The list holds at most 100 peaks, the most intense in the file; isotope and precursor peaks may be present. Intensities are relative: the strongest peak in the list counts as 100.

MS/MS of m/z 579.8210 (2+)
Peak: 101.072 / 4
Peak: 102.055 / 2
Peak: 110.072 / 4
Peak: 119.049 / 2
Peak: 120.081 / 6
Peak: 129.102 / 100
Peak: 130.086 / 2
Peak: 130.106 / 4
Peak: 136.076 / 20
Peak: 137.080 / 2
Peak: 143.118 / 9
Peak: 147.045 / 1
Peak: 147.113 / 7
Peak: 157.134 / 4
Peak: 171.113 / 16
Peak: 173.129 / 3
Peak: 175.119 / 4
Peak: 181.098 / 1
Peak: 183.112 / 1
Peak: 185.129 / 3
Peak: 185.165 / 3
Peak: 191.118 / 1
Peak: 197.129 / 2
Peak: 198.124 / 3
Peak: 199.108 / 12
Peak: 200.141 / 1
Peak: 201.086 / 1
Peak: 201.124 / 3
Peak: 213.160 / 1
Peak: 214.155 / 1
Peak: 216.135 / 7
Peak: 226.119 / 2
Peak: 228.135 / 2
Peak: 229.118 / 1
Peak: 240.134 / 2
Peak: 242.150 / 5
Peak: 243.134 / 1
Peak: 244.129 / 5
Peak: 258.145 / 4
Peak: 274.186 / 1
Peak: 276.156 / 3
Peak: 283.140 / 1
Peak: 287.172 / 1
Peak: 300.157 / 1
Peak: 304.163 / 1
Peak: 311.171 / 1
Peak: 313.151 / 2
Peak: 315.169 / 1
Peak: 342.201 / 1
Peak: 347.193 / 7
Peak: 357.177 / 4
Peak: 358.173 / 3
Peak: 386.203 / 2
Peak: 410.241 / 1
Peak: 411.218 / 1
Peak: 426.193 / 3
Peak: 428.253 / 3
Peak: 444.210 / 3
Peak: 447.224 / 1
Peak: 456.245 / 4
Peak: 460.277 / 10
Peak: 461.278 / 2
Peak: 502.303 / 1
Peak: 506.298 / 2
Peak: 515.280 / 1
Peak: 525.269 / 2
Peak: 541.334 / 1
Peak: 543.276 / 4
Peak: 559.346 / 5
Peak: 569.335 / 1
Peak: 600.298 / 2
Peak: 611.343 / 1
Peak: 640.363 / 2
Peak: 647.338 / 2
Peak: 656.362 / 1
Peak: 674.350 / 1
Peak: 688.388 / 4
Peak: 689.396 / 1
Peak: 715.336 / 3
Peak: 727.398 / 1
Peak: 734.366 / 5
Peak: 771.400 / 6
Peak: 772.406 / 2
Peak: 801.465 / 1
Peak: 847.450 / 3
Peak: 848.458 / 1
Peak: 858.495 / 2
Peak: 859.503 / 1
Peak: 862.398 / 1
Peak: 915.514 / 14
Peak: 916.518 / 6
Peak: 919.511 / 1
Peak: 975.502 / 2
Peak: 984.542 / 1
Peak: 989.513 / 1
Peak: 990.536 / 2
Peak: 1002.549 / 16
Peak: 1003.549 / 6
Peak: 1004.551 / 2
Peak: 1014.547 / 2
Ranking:
* (carb)-ISGGLEVLAEK, probability 99%
Elemental formula: C50H87N13O18
Calculated mass: 1157.6292 Da
Error: -1.5 ppm
Intensity explained: 66%
Bond coverage: 10 of 10
From protein: Acidic leucine-rich nuclear phosphoprotein 32 family member E (ANP32E, Q9BTT0)
Position in protein: 76-86
Organism: Homo sapiens
Residues the ladder does not order: none
Annotation:
102.06 → E immonium
129.10 → a1
130.09 → y1-NH3
130.11 → a1 iso1
143.12 → int(GL-CO)
147.11 → y1
157.13 → int(LA-CO)
171.11 → int(GL)
185.13 → int(LA)
185.17 → int(VL-CO)
201.09 → int(AE)
201.12 → int(EV-CO)
213.16 → int(VL)
216.14 → a2
226.12 → b2-H2O
228.14 → int(GGL)
229.12 → int(EV)
243.13 → int(LE)
244.13 → b2
258.15 → y2-H2O
276.16 → y2
283.14 → b3-H2O
300.16 → int(GLE)
315.17 → int(SGGL)
342.20 → int(LEV)
347.19 → y3
357.18 → int(GGLE)
358.17 → b4
460.28 → y4
461.28 → y4 iso1
541.33 → y5-H2O
559.35 → y5
600.30 → b6
688.39 → y6
689.40 → y6 iso1
801.47 → y7
858.50 → y8
859.50 → y8 iso1
915.51 → y9
916.52 → y9 iso1
984.54 → y10-H2O
1002.55 → y10
1003.55 → y10 iso1
1004.55 → y10 iso2

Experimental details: Species of origin: Homo sapiens. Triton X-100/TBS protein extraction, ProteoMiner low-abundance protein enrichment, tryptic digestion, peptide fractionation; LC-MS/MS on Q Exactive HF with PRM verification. The sample: material: liver tissue; method: LC-MS/MS, Q Exactive HF. The technique used to fragment the peptides was HCD.